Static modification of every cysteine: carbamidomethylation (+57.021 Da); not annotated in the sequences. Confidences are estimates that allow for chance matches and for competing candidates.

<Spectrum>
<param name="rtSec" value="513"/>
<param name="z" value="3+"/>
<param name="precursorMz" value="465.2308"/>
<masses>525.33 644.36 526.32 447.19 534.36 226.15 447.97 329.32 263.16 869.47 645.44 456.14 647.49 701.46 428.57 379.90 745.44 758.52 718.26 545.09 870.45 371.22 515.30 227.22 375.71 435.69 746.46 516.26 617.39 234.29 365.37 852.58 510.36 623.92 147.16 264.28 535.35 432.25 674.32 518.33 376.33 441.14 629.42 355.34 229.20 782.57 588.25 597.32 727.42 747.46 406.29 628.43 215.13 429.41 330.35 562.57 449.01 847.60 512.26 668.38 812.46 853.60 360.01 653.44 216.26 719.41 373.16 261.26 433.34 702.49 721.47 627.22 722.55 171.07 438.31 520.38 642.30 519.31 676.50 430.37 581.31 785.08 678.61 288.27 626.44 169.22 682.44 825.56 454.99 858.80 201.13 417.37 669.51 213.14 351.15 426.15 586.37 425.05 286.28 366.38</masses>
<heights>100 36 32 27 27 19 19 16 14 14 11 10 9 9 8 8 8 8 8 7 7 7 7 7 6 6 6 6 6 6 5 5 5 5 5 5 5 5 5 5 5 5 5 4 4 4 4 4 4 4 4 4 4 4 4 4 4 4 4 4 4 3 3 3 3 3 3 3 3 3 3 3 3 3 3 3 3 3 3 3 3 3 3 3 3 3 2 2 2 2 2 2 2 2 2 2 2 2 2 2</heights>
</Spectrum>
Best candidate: VEGDNEPQPVGPR
P(correct): 99%
Monoisotopic mass: 1392.6634 Da | Precursor mass error: +5.2 ppm | Matched intensity: 36% | Backbone bonds with an ion: 7 of 12 | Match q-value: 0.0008 | Order not shown by the fragments: V1-E2, D4-N5, P9-V10, G11-R13
Fragment ions: [(229.20, "b2"), (263.16, "y5^2"), (286.28, "b3"), (329.32, "y3"), (515.30, "b5"), (525.33, "y5"), (526.32, "y5 iso1"), (644.36, "b6"), (645.44, "b6 iso1"), (653.44, "y6"), (869.47, "b8"), (870.45, "b8 iso1")]

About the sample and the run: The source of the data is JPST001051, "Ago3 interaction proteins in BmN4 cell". The sample was obtained from Bombyx mori. Conditions of this sample: strain: BmN4; material: cell lysate; extract: anti-Ago3 immunoprecipitate. Digestion protease: trypsin. The mass spectrometer used was LTQ Orbitrap Velos, with CID as the fragmentation method. Fragment m/z values are accurate only to about 0.5.